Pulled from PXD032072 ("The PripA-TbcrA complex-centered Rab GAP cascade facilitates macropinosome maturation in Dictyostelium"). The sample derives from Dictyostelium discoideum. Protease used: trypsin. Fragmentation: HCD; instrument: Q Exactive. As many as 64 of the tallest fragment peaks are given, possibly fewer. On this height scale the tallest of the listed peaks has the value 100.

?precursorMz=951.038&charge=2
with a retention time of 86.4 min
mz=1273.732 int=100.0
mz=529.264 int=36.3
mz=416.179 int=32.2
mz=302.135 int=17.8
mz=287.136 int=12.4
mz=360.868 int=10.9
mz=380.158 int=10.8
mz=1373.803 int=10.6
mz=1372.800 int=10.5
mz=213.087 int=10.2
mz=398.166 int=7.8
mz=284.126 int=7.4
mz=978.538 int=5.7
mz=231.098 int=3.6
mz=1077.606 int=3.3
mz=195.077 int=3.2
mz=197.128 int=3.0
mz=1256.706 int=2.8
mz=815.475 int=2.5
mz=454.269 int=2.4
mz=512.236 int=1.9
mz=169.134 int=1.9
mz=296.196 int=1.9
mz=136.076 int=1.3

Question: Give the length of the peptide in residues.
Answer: 17 residues.

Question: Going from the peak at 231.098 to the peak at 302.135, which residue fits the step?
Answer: It works out to 71.037, which fits alanine (A) (residue mass 71.037).

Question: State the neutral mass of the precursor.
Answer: The m/z less the proton mass (1.00728), all multiplied by 2, is 1900.061 Da.

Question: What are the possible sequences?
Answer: (+42.01)-STANLVPVVYNSLVNLR, 99%

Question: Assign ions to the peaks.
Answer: 1273.732 = y11 | 529.264 = b5 | 416.179 = b4 | 302.135 = b3 | 287.136 = internal TAN | 1373.803 = y12+i | 1372.800 = y12 | 213.087 = b2-18 | 398.166 = b4-18 | 284.126 = b3-18 | 978.538 = y8 | 231.098 = b2 | 1077.606 = y9 | 197.128 = internal VP | 1256.706 = y11-17 | 815.475 = y7 | 512.236 = b5-17 | 169.134 = internal VP-28 | 296.196 = internal VPV | 136.076 = Imm-Y

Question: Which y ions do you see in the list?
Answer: y7, y8, y9, y11 and y12.

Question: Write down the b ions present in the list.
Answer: b2, b3, b4 and b5.

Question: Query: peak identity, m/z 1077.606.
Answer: The peak at m/z 1077.606 comes from y9, that is, the last 9 residues (VYNSLVNLR), charge 1+.